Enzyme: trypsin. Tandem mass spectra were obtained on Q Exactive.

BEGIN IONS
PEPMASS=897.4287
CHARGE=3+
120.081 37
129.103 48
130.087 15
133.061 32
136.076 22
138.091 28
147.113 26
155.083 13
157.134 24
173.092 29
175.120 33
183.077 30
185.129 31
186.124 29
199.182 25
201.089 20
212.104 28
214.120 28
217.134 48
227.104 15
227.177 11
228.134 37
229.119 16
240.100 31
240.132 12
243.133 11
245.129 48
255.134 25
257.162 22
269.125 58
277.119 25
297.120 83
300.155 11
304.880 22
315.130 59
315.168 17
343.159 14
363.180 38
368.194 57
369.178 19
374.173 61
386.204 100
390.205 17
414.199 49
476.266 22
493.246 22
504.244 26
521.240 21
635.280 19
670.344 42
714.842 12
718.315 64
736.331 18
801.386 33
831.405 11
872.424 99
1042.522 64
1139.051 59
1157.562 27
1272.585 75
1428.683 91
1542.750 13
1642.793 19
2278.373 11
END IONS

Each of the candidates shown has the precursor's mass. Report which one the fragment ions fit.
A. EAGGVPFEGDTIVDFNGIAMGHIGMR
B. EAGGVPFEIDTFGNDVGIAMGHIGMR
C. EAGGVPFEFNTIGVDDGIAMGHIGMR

Candidate C. Match counts for b and y ions: 12 for A, 11 for B and 16 for C.

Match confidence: 99%
Assignments: 120.081 -> imm(F) | 157.134 -> int(IA-28) | 173.092 -> a2 | 175.120 -> y1 | 183.077 -> b2-18 | 185.129 -> int(IA) | 201.089 -> b2 | 214.120 -> int(GGV) | 217.134 -> int(PF-28) | 240.100 -> b3-18 | 245.129 -> int(PF) | 277.119 -> int(FE) | 297.120 -> b4-18 | 315.130 -> b4 | 363.180 -> y3 | 374.173 -> int(PFE) | 386.204 -> a5 | 414.199 -> b5 | 476.266 -> y4 | 493.246 -> b6-18 | 521.240 -> int(PFEF) | 635.280 -> int(PFEFN) | 670.344 -> y6 | 714.842 -> y14^2 | 736.331 -> int(PFEFNT) | 801.386 -> y7 | 872.424 -> y8 | 1042.522 -> y10 | 1139.051 -> y21^2 | 1157.562 -> y11 | 1272.585 -> y12 | 1428.683 -> y14 | 1642.793 -> y16